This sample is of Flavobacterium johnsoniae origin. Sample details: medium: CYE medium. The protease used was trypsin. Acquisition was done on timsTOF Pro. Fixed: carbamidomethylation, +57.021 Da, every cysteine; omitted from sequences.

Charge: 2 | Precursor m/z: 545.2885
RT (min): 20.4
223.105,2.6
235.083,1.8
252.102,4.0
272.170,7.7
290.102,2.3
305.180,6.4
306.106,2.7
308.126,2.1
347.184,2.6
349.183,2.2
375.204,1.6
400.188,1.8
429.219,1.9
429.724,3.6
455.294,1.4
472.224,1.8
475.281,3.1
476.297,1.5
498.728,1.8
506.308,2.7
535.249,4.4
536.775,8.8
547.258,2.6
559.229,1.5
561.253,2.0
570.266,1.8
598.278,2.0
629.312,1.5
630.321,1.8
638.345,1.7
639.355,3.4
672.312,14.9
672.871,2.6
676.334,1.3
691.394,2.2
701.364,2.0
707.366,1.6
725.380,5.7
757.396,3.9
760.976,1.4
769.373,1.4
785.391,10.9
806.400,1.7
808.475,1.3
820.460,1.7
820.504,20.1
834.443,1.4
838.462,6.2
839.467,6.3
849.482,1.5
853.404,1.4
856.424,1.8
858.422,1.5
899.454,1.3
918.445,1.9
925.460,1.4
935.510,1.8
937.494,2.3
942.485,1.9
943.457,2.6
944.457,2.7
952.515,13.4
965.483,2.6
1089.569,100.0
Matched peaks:
* 235.083 = b2-NH3+
* 305.180 = y3+
* 347.184 = b3-H2O+
* 475.281 = y5+
* 536.775 = p-NH3++
* 638.345 = y6+
* 672.312 = b6+
* 707.366 = y7-H2O+
* 725.380 = y7+
* 757.396 = a7+
* 785.391 = b7+
* 820.460 = y8-H2O+
* 838.462 = y8+
* 839.467 = y8+ isotope
* 856.424 = b8+
* 925.460 = b9-H2O+
* 943.457 = b9+
* 944.457 = b9+ isotope
* 952.515 = y9+
* 1089.569 = p+
Candidates, best first:
#1 HNLSYGIASK (prob. 50%)
#2 HNLSYGLASK (prob. 50%)
Leucine and isoleucine cannot be told apart here.
Neutral mass: 1088.562 Da